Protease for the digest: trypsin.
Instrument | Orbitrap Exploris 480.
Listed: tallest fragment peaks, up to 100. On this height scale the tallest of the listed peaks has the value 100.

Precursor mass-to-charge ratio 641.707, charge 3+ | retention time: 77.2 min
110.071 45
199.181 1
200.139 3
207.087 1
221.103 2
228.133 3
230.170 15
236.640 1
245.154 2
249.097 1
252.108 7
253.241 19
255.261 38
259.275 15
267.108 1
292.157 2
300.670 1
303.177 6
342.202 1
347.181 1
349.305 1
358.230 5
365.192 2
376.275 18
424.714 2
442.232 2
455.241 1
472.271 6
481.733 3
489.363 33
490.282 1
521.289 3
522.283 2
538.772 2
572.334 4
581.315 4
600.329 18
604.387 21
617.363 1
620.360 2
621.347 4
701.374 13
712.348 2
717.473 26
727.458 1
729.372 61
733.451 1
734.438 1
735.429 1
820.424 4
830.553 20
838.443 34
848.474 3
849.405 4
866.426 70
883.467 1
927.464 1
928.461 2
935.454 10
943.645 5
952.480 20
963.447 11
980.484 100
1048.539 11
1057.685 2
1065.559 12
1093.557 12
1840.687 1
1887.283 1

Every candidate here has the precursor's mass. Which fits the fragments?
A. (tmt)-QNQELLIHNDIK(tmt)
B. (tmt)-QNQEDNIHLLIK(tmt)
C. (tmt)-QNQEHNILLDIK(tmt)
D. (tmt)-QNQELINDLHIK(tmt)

Final answer: C, (tmt)-QNQEHNILLDIK(tmt).

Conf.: firm
Fragment ions: 376.28 -> y1; 489.36 -> y2; 604.39 -> y3; 717.47 -> y4; 830.55 -> y5; 943.65 -> y6; 1057.69 -> y7; 358.23 -> b1; 472.27 -> b2; 600.33 -> b3; 729.37 -> b4; 866.43 -> b5; 980.48 -> b6; 1093.56 -> b7; 455.24 -> b2-NH3; 712.35 -> b4-NH3; 849.41 -> b5-NH3; 424.71 -> b5-H2O(2+); 963.45 -> b6-NH3; 481.73 -> b6-H2O(2+); 538.77 -> b7-NH3(2+); 572.33 -> a3; 701.37 -> a4; 952.48 -> a6; 1065.56 -> a7; 200.14 -> internal NI-CO; 228.13 -> internal NI; 249.10 -> internal EH-H2O; 252.11 -> internal HN; 267.11 -> internal EH; 342.20 -> internal LLD; 365.19 -> internal HNI; 110.07 -> immonium H; 230.17 -> tag ion